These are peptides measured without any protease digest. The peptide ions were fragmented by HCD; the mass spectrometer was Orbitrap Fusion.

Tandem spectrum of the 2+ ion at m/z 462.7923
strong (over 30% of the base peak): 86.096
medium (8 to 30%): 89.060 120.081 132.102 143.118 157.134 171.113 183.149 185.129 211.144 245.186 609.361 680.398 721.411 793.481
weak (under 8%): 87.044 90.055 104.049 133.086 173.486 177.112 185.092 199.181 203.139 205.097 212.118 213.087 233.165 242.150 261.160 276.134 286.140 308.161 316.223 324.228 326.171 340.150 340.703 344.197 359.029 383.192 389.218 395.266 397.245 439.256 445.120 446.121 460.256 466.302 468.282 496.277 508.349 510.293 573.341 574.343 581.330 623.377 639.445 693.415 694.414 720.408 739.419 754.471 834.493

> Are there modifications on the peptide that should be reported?
None to report.

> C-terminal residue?
L/I = leucine or isoleucine.

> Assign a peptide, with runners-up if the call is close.
AVDPLLALL (90%) or LPDLGLAII (10%)
Another sequence also explains some of the peaks.

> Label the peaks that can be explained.
86.096 is L/I immonium, 132.102 is y1, 143.118 is a2, 157.134 is internal LA-CO, 171.113 is b2, 183.149 is internal PL-CO, 185.092 is internal DP-CO, 185.129 is internal LA, 211.144 is internal PL, 213.087 is internal DP, 245.186 is y2, 286.140 is b3, 316.223 is y3, 324.228 is internal PLL, 326.171 is internal DPL, 383.192 is b4, 395.266 is internal PLLA, 439.256 is internal DPLL, 468.282 is a5, 496.277 is b5, 508.349 is internal PLLAL, 609.361 is b6, 639.445 is y6, 680.398 is b7, 754.471 is y7, 793.481 is b8

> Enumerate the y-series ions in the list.
y1, y2, y3, y6 and y7.

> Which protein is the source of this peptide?
Importin subunit alpha-1 (KPNA2, P52292), residues 205 to 213.

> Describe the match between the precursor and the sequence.
Using the theoretical m/z of 462.7919, one obtains an error of +0.9 ppm.

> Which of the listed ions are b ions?
b2, b3, b4, b5, b6, b7 and b8.